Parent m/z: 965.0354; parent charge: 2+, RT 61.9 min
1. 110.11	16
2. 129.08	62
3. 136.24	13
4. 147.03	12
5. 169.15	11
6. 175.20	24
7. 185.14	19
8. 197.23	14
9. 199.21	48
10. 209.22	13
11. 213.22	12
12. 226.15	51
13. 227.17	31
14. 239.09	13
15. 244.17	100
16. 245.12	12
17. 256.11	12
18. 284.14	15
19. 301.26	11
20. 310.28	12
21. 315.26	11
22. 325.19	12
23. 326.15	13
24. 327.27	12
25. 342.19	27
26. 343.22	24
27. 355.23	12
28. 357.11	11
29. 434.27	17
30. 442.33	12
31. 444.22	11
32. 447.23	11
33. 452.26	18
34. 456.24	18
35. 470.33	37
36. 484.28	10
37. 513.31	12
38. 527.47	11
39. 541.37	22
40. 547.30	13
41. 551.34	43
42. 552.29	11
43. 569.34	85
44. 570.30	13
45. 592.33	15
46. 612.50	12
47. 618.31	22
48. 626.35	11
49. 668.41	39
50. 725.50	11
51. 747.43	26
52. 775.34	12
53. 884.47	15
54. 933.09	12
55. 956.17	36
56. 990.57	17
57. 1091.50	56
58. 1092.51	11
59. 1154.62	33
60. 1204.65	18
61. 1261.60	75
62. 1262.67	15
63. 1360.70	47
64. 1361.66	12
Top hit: LIDKVVGITNEEAISTAR
Estimated confidence: 99%
Molecular formula: C83H145N23O29
Calculated monoisotopic mass: 1928.0579 Da
Precursor mass error: -0.8 ppm
Intensity explained: 53%
Cleavages seen: 13 of 17
Labelled peaks:
y1	175.20
y4	434.27
y5	547.30
y6	618.31
y7	747.43
y9	990.57
y10	1091.50
y11	1204.65
y12	1261.60
y13	1360.70
b3	342.19
b4	470.33
b5	569.34
b6	668.41
b7	725.50
b10^2	527.47
b2-H2O	209.22
b4-H2O	452.26
b5-H2O	551.34
a2	199.21
a4	442.33
a5	541.37
p-H2O^2	956.17
b5+i	570.30
y10+i	1092.51
y12+i	1262.67
y13+i	1361.66

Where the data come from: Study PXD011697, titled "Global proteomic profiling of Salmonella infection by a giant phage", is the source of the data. Sample conditions: organism: Salmonella enterica serovar Typhimurium; material: cells; medium: M9CA medium with glucose. Peptides were generated by digestion with trypsin. The peptides were measured on Orbitrap Fusion Lumos. Expect fragment mass errors of up to 0.5 m/z.